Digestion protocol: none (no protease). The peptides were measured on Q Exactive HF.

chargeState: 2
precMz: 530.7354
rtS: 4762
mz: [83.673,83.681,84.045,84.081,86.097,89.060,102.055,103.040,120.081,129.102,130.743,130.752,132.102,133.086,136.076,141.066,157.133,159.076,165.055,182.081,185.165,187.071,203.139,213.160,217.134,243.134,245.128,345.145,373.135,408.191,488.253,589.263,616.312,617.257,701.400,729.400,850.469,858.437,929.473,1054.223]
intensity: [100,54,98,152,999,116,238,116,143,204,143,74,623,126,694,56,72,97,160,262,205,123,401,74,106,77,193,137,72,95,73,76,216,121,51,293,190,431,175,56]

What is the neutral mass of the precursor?
The value is 1059.456 Da, the product of (m/z − 1.00728) and 2.

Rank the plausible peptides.
GEADVPFYY (0.99)

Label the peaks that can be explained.
- y1, 182.08
- y2, 345.15
- y4, 589.26
- b2, 187.07
- b4, 373.14
- a2, 159.08
- PFY internal, 408.19
- imm(E-H2O), 84.05
- imm(E), 102.06
- imm(F), 120.08
- imm(Y), 136.08
Apparently also in the isolation window: KLMDQLEAL (2+, m/z 530.79): y1 132.10, y2 203.14, b4 488.25, b5 616.31, b6 729.40, b7 858.44, b8 929.47